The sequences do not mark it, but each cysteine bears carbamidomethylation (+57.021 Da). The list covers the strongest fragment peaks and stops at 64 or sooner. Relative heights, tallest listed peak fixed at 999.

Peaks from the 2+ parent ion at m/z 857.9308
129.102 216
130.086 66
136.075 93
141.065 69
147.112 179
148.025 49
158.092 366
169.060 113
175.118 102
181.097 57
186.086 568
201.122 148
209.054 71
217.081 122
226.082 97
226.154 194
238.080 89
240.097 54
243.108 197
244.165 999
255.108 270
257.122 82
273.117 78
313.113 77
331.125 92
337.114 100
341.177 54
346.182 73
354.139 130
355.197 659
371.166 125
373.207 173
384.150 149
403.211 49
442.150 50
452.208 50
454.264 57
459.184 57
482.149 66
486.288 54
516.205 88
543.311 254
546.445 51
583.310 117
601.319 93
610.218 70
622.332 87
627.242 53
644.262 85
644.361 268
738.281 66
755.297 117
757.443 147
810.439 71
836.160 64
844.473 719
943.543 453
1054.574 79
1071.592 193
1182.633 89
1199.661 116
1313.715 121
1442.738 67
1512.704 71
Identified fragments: {"129.10": "y1-H2O", "130.09": "y1-NH3", "147.11": "y1", "158.09": "a2", "169.06": "b2-NH3", "186.09": "b2", "201.12": "internal SL", "217.08": "internal SE", "226.15": "y2-H2O", "243.11": "internal NQ", "244.17": "y2", "255.11": "b3-H2O", "257.12": "internal QQ", "273.12": "b3", "313.11": "internal SEN-H2O", "331.13": "internal SEN", "355.20": "y3-H2O", "371.17": "internal NQQ", "373.21": "y3", "384.15": "b4-H2O", "459.18": "internal SENQ", "486.29": "y4", "516.21": "b5", "543.31": "y5", "627.24": "b6-NH3", "644.26": "b6", "644.36": "y6", "755.30": "b7-NH3", "757.44": "y7", "844.47": "y8", "943.54": "y9", "1054.57": "y10-NH3", "1071.59": "y10", "1182.63": "y11-NH3", "1199.66": "y11", "1313.72": "y12", "1442.74": "y13"}
Proposed peptide: NASENQQVSLTGIEPK, very strong
Mods: none; Molecular formula: C71H119N21O28; Mass error: -3.7 ppm; Intensity explained: 80%; Precursor neutral mass: 1713.847 Da; Stretches of unproven order: N1-A2

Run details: Sample species: Nitrospira moscoviensis. The sample: run type: fraction series; strain: M-1; genome: NZ_CP011801.1; material: cells; medium: NOB mineral salts medium with nitrite; setting: membrane bioreactor, steady state; extract: soluble protein fraction, high pH reversed-phase fractionated; fraction: high pH fraction 3. Digestion: trypsin. Spectra from Q Exactive.